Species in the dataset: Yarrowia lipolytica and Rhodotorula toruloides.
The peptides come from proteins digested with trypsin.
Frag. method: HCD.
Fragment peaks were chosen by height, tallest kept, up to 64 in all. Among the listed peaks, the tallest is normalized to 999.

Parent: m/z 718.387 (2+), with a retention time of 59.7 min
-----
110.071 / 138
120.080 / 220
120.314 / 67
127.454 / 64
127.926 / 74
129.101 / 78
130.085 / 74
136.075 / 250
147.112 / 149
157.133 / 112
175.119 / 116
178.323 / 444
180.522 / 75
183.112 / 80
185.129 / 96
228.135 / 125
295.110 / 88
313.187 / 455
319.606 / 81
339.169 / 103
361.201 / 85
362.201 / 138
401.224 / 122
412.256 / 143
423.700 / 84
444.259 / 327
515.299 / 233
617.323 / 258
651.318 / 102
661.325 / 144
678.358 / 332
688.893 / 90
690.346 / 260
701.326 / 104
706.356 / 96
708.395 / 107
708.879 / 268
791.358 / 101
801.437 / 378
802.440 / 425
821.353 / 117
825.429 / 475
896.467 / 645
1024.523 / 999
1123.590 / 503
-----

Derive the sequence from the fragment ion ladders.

The precursor at m/z 718.387, charge 2+, has a neutral mass of 1434.759 Da.

y ladder, read from the C-terminal end, beginning with water plus a proton (19.018):
y1 175.119: +156.101 = R
y 444.259: +269.140 = a stretch that the mass alone does not identify
y 515.299: +71.040 = A
y 678.358: +163.059 = Y
y 825.429: +147.071 = F
y 896.467: +71.038 = A
y 1024.523: +128.056 = Q
y 1123.590: +99.067 = V
Subtracting the last y ion from MH+: 312.18 = a stretch that the mass alone does not identify

b series, read from the N-terminus, beginning at a proton (1.007):
b2 185.129: +184.122 = a gap (could be A + L/I, in either order)
b3 313.187: +128.058 = Q
b4 412.256: +99.069 = V

Partial sequence: {184.122}QVQAFYA{269.140}R.

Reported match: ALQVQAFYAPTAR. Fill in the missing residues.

184.122 Da is AL, whose residues add up to 184.121.
269.140 Da is PTA, whose residues add up to 269.138.
Its calculated mass is 1434.762 Da, and the precursor gives 1434.759.

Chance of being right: 99%
Assigned peaks:
ion	m/z
imm. F	120.08
imm. Y	136.08
a2	157.13
y1	175.12
b2	185.13
int QV	228.14
b3	313.19
b4	412.26
y4	444.26
y5	515.30
y11-H2O++	617.32
y6-NH3	661.33
y6	678.36
y7	825.43
y8	896.47
y9	1024.52
y10	1123.59